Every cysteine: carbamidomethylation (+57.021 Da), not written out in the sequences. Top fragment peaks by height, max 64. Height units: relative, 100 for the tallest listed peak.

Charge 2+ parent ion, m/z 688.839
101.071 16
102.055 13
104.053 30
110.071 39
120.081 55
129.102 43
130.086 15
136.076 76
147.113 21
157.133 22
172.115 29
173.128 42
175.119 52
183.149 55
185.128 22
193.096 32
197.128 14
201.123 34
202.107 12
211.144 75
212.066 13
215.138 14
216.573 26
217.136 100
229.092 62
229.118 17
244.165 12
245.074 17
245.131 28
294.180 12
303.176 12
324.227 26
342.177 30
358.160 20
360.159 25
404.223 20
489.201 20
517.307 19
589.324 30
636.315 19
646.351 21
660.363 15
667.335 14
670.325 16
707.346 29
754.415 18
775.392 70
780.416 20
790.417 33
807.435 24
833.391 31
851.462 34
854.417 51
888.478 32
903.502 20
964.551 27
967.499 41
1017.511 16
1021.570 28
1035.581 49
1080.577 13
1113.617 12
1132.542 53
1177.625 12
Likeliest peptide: MLDEIEELTQR (firm)
PTMs: none; Explained intensity: 29%; Bond coverage: 9 of 10; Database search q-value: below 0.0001; Source protein: Rab11 family-interacting protein 3 (Rab11fip3, Q8CHD8); Protein positions: 870-880; Measured neutral mass: 1375.663 Da
Assignments:
101.071 16 Q immonium
102.055 13 E immonium
104.053 30 M immonium
110.071 39 ?
120.081 55 ?
129.102 43 ?
130.086 15 ?
136.076 76 ?
147.113 21 ?
157.133 22 ?
172.115 29 ?
173.128 42 ?
175.119 52 y1
183.149 55 ?
185.128 22 ?
193.096 32 ?
197.128 14 ?
201.123 34 ?
202.107 12 ?
211.144 75 ?
212.066 13 ?
215.138 14 ?
216.573 26 ?
217.136 100 a2
229.092 62 ?
229.118 17 ?
244.165 12 ?
245.074 17 ?
245.131 28 b2
294.180 12 ?
303.176 12 y2
324.227 26 ?
342.177 30 ?
358.160 20 int(LDE)
360.159 25 b3
404.223 20 y3
489.201 20 b4
517.307 19 y4
589.324 30 ?
636.315 19 ?
646.351 21 y5
660.363 15 ?
667.335 14 ?
670.325 16 ?
707.346 29 ?
754.415 18 ?
775.392 70 y6
780.416 20 ?
790.417 33 ?
807.435 24 ?
833.391 31 ?
851.462 34 ?
854.417 51 ?
888.478 32 y7
903.502 20 ?
964.551 27 ?
967.499 41 ?
1017.511 16 y8
1021.570 28 ?
1035.581 49 ?
1080.577 13 ?
1113.617 12 ?
1132.542 53 y9
1177.625 12 ?
Apparently also in the isolation window: NNIALALEVTYR (2+, m/z 688.88): b2 229.092, b3 342.177, y5 667.335, y7 851.462, y9 1035.581

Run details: Sample organism: Mus musculus. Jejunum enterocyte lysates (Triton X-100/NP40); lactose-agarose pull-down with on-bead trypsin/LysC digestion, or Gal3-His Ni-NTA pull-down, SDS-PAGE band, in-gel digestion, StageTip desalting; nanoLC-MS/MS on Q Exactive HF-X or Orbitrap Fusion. Experimental condition: strain: C57BL/6; material: jejunum enterocytes. Proteins were digested with trypsin. MS2 fragmentation method: HCD.